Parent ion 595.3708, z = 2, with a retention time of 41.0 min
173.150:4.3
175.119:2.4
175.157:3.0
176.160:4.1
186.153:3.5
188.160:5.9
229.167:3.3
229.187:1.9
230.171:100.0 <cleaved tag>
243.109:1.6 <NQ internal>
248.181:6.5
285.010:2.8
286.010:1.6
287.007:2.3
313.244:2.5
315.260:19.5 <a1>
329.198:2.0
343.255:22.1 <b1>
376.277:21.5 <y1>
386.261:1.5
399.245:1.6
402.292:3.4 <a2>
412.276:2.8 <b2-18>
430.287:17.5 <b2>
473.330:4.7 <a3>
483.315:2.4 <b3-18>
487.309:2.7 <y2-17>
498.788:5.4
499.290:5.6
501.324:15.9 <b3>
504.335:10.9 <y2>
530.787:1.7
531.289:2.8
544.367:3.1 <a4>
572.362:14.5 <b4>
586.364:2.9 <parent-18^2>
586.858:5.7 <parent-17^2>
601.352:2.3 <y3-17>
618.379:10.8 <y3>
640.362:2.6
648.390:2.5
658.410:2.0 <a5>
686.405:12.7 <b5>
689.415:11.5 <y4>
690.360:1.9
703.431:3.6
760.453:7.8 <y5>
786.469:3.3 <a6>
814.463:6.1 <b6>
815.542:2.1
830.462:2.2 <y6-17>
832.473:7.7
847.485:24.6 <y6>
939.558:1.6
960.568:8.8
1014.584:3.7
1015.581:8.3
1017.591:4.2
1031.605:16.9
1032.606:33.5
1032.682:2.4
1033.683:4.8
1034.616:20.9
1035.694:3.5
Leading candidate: (tmt)-LSAANQK(tmt) [99%]
Modified residues: a TMT 6/10/11-plex tag on the N-terminus and a TMT 6/10/11-plex tag on K7; Molecular formula: C46[13C]8H94N12[15N]2O15; Mass error: +3.2 ppm; Bond coverage: 6 of 6; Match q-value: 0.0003; Measured neutral mass: 1188.727 Da

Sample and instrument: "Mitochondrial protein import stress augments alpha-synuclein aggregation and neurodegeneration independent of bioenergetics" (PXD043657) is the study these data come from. The origin of the sample is Mus musculus. Sample details: material: spinal cord, Triton X-100 insoluble fraction; extract: 0.5% Triton X-100 insoluble fraction. Digested with trypsin. Acquisition instrument: Orbitrap Fusion Lumos.